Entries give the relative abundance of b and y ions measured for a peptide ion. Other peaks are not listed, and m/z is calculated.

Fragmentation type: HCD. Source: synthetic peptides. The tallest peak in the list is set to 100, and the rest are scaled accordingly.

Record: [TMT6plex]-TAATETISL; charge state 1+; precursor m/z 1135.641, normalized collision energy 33
(331.218; 33.0) b1; (402.255; 44.0) b2;
(473.292; 60.0) b3; (574.340; 42.0) b4;
(703.382; 84.0) b5; (804.430; 100.0) b6;
(917.514; 42.0) b7; (1004.546; 26.0) b8

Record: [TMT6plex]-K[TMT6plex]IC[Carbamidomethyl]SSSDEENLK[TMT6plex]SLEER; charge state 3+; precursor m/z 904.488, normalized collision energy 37
(175.119; 100.0) y1; (294.218; 8.2) b1²⁺;
(304.162; 91.8) y2; (350.760; 4.1) b2²⁺;
(430.775; 8.2) b3²⁺; (433.204; 10.2) y3;
(474.291; 4.1) b4²⁺; (495.793; 8.2) y6²⁺;
(517.807; 8.2) b5²⁺; (546.288; 8.2) y4;
(552.335; 16.3) y7²⁺; (561.323; 6.1) b6²⁺;
(587.428; 55.1) b1; (609.356; 30.6) y8²⁺;
(618.837; 42.8) b7²⁺; (633.320; 30.6) y5;
(673.878; 26.5) y9²⁺; (683.358; 16.3) b8²⁺;
(700.512; 12.2) b2; (738.399; 73.5) y10²⁺;
(747.879; 18.4) b9²⁺; (795.912; 8.2) y11²⁺;
(804.901; 22.4) b10²⁺; (860.543; 4.1) b3;
(861.443; 6.1) b11²⁺; (882.944; 10.2) y13²⁺;
(926.460; 10.2) y14²⁺; (947.575; 6.1) b4;
(990.578; 14.3) y6; (1006.476; 20.4) y15²⁺;
(1034.607; 6.1) b5; (1040.072; 18.4) b12²⁺;
(1063.018; 16.3) y16²⁺; (1083.588; 16.3) b13²⁺;
(1103.662; 4.1) y7; (1140.130; 10.2) b14²⁺;
(1204.651; 28.6) b15²⁺; (1217.705; 10.2) y8;
(1236.666; 44.9) b7; (1269.172; 61.2) b16²⁺;
(1365.708; 8.2) b8; (1475.790; 14.3) y10;
(1494.751; 10.2) b9; (1608.794; 8.2) b10

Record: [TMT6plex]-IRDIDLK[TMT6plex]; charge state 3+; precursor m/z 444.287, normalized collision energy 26
(245.184; 2.0) y2²⁺; (250.181; 3.0) b2²⁺;
(307.695; 27.0) b3²⁺; (364.237; 3.0) b4²⁺;
(376.276; 19.0) y1; (421.750; 100.0) b5²⁺;
(478.292; 3.0) b6²⁺; (489.360; 52.0) y2;
(494.803; 1.0) y6²⁺; (604.387; 12.0) y3;
(614.382; 2.0) b3; (717.471; 9.0) y4;
(727.466; 1.0) b4; (832.498; 2.0) y5;
(842.493; 1.0) b5

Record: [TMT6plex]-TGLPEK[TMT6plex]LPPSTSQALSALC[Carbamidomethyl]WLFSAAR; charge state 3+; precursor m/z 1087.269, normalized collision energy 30
(175.119; 6.0) y1; (388.239; 5.0) b2;
(404.225; 8.0) y4; (501.323; 25.0) b3;
(542.842; 23.0) b6²⁺; (551.294; 7.0) y5;
(599.384; 100.0) b7²⁺; (647.910; 23.0) b8²⁺;
(664.378; 5.0) y6; (727.419; 9.0) b5;
(739.953; 10.0) b10²⁺; (790.477; 11.0) b11²⁺;
(833.993; 9.0) b12²⁺; (850.457; 9.0) y7;
(898.022; 22.0) b13²⁺; (933.540; 33.0) b14²⁺;
(990.083; 45.0) b15²⁺; (1010.488; 19.0) y8;
(1032.023; 51.0) y19²⁺; (1033.599; 17.0) b16²⁺;
(1069.117; 10.0) b17²⁺; (1084.677; 12.0) b6;
(1123.572; 13.0) y9; (1125.659; 13.0) b18²⁺;
(1194.609; 13.0) y10; (1197.761; 40.0) b7;
(1205.674; 8.0) b19²⁺; (1267.194; 5.0) y21²⁺;
(1281.641; 31.0) y11; (1380.241; 13.0) y23²⁺;
(1394.725; 13.0) y12; (1465.762; 11.0) y13;
(1593.821; 4.0) y14

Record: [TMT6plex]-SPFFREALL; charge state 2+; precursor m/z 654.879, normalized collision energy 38
(132.102; 10.0) y1; (245.186; 14.0) y2;
(317.202; 100.0) b1; (432.750; 25.0) b5²⁺;
(497.271; 30.0) b6²⁺; (532.790; 31.0) b7²⁺;
(561.323; 65.0) b3; (589.332; 31.0) b8²⁺;
(708.392; 34.0) b4; (748.435; 8.0) y6;
(895.504; 6.0) y7; (992.556; 96.0) y8

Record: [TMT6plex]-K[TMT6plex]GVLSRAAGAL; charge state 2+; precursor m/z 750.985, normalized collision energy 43
(132.102; 42.3) y1; (203.139; 34.6) y2;
(472.321; 69.2) b5²⁺; (550.371; 100.0) b6²⁺;
(585.890; 19.2) b7²⁺; (587.428; 92.3) b1;
(621.408; 19.2) b8²⁺; (644.450; 42.3) b2;
(645.368; 57.7) y7; (649.919; 61.5) b9²⁺;
(685.438; 34.6) b10²⁺; (743.518; 69.2) b3;
(758.452; 30.8) y8; (856.602; 38.5) b4;
(857.520; 15.4) y9; (914.542; 84.6) y10;
(943.634; 30.8) b5

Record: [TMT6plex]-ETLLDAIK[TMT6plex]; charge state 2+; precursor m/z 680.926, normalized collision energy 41
(359.213; 47.0) b1; (376.276; 69.0) y1;
(460.260; 51.0) b2; (489.360; 22.0) y2;
(560.397; 76.0) y3; (573.345; 48.0) b3;
(675.424; 30.0) y4; (686.429; 23.0) b4;
(788.508; 20.0) y5; (801.456; 100.0) b5;
(872.493; 42.0) b6; (901.592; 9.0) y6;
(985.577; 14.0) b7; (1002.640; 16.0) y7

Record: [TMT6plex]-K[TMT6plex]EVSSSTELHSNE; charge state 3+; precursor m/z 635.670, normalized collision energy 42
(148.060; 9.0) y1; (262.103; 2.0) y2;
(294.218; 4.0) b1²⁺; (358.739; 13.0) b2²⁺;
(408.273; 12.0) b3²⁺; (451.789; 9.0) b4²⁺;
(486.194; 5.0) y4; (495.305; 15.0) b5²⁺;
(538.821; 24.0) b6²⁺; (587.428; 3.0) b1;
(589.345; 40.0) b7²⁺; (653.866; 100.0) b8²⁺;
(710.408; 15.0) b9²⁺; (716.471; 2.0) b2;
(815.539; 4.0) b3; (902.571; 3.0) b4;
(1306.725; 6.0) b8